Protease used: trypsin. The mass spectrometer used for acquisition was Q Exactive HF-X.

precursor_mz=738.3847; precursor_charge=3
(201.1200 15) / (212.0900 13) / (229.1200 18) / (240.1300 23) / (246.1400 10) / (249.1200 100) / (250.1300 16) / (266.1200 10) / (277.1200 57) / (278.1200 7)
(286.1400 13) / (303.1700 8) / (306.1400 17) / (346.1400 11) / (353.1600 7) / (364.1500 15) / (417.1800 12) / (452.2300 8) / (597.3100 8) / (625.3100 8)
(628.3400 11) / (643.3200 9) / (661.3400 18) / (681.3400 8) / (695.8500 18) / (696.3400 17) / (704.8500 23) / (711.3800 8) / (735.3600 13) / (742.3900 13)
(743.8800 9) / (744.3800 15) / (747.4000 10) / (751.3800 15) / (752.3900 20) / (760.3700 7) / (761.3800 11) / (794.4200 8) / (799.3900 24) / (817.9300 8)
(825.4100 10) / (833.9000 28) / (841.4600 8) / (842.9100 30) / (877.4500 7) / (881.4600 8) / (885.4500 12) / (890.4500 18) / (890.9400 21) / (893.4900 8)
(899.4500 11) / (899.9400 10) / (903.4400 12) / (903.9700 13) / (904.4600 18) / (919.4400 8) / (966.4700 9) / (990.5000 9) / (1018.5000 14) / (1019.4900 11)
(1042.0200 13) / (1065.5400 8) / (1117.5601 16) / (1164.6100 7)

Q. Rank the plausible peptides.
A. FESAFLSHVVSQHQSLLGNI (confidence 99%)

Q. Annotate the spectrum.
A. y(2)-NH3 229.1200 | y(2) 246.1400 | a(2) 249.1200 | b(2) 277.1200 | y(3)-NH3 286.1400 | y(3) 303.1700 | b(3)-H2O 346.1400 | SQH internal 353.1600 | b(3) 364.1500 | b(4)-H2O 417.1800 | b(13)(2+) 735.3600 | y(14)-NH3(2+) 751.3800 | b(14)(2+) 799.3900 | b(15)-H2O(2+) 833.9000 | b(15)(2+) 842.9100 | y(16)-NH3(2+) 881.4600 | b(16)-H2O(2+) 890.4500 | b(16)-NH3(2+) 890.9400 | b(16)(2+) 899.4500 | b(8) 919.4400 | a(9) 990.5000 | b(9) 1018.5000 | b(10) 1117.5601

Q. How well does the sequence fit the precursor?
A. m/z calculated: 738.3832. Resulting error: +2.1 ppm.

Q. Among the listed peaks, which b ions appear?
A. b2, b3, b8, b9, b10, b13, b14, b15 and b16.